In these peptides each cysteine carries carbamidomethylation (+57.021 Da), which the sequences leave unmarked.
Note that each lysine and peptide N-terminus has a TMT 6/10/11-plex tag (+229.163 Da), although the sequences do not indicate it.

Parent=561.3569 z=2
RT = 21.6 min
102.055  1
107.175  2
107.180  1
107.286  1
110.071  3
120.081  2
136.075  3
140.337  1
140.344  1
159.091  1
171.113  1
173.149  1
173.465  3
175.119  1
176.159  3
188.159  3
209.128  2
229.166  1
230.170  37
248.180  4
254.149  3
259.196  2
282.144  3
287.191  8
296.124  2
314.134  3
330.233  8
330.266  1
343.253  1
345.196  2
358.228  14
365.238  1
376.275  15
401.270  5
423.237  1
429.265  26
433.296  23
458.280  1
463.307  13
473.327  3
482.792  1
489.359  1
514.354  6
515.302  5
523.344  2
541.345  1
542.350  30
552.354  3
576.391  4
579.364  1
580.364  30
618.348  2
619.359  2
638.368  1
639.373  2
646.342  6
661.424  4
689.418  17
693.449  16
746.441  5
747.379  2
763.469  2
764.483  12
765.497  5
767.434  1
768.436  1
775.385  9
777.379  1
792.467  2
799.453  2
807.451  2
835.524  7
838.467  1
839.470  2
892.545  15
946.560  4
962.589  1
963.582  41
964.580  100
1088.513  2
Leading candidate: GAALFGK
Match probability: 99%
Modifications: only the fixed ones
Formula: C47[13C]8H90N10[15N]2O12
Calculated mass: 1120.7010 Da
Mass error: -1.6 ppm
Explained intensity: 48%
Backbone bonds with an ion: 6 of 6
Taxon: Chaetomium thermophilum
Order not shown by the fragments: none
Peak labels: y1 = 376.28 | y2 = 433.30 | y3 = 580.36 | y4 = 693.45 | y5 = 764.48 | y6 = 835.52 | b1 = 287.19 | b2 = 358.23 | b3 = 429.27 | b4 = 542.35 | b5 = 689.42 | b6 = 746.44 | a1 = 259.20 | a2 = 330.23 | a3 = 401.27 | a4 = 514.35 | a5 = 661.42 | precursor-H2O^2 = 552.35 | immonium F = 120.08 | intact tag = 230.17

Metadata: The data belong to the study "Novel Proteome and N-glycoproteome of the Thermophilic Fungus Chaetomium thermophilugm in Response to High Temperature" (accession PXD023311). Sample species: Thermochaetoides thermophila. Experimental condition: strain: CGMCC 3.17990; material: mycelium; medium: CCM medium; time: 3 days growth; temperature: 30, 50 and 55 °C mixed in one TMT set; fraction: 9. Cleaved with trypsin. Tandem mass spectra were obtained on Q Exactive Plus by means of HCD fragmentation.